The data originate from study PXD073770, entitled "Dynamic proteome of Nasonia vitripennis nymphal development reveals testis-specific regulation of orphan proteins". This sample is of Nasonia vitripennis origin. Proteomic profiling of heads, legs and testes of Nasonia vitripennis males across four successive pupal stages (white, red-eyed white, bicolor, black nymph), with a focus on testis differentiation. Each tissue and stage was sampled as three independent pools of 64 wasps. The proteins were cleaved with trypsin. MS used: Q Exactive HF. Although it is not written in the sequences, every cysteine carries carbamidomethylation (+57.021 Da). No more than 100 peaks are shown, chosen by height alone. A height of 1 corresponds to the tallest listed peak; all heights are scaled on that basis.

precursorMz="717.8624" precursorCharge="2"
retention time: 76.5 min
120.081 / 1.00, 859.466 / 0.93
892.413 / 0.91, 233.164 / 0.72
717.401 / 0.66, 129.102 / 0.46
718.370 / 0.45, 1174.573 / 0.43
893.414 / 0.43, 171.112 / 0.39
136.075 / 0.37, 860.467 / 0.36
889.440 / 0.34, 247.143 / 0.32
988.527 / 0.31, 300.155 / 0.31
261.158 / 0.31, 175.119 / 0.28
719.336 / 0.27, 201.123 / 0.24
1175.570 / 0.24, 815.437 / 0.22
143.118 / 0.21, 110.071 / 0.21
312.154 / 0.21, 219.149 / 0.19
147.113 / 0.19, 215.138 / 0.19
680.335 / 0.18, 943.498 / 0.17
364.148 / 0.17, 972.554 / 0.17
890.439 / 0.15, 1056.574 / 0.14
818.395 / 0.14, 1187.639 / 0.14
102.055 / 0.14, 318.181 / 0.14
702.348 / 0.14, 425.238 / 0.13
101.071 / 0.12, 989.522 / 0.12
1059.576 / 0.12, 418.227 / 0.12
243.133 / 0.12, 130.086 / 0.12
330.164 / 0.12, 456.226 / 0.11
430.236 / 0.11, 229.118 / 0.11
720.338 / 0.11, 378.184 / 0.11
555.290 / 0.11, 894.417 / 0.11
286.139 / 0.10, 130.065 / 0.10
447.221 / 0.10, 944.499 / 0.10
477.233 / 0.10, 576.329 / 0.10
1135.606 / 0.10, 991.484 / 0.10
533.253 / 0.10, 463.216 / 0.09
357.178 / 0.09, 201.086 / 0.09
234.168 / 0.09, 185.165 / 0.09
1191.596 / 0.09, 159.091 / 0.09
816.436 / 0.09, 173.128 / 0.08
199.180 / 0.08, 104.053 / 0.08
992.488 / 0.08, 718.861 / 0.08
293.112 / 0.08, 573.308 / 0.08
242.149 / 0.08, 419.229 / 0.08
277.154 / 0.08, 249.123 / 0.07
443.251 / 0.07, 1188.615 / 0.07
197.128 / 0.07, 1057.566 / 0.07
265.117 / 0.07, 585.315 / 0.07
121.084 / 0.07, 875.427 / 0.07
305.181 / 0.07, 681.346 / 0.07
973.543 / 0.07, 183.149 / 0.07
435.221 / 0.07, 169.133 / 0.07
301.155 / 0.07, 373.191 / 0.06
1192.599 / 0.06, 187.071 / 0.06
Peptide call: FLGEVAVWDAAEK
How sure: probable
Close rivals: none
Modified residues: none
Formula: C67H99N15O20
Precursor error: -6.2 ppm
Explained intensity: 31%
Bonds covered: 8 of 12
Annotation:
| m/z | ion |
|---|---|
| 147.113 | y1 |
| 418.227 | y4 |
| 533.253 | y5 |
| 818.395 | y7 |
| 889.440 | y8 |
| 1174.573 | y11 |
| 261.158 | b2 |
| 318.181 | b3 |
| 447.221 | b4 |
| 129.102 | y1-H2O |
| 130.086 | y1-NH3 |
| 330.164 | y3-NH3 |
| 233.164 | a2 |
| 419.229 | a4 |
| 286.139 | int. GEV |
| 300.155 | int. LGE |
| 357.178 | int. GEVA |
| 102.055 | Imm-E |
| 120.081 | Imm-F |
| 159.091 | Imm-W |
| 121.084 | Imm-F isotope |
| 234.168 | a2 isotope |
| 890.439 | y8 isotope |
| 1175.570 | y11 isotope |
Apparently also in the isolation window: VFMLQLENNGLR (2+, m/z 717.38): y1 175.119, b2 247.143, b3 378.184, y5 573.308, y6 702.348, y7 815.437, y8 943.498, y9 1056.574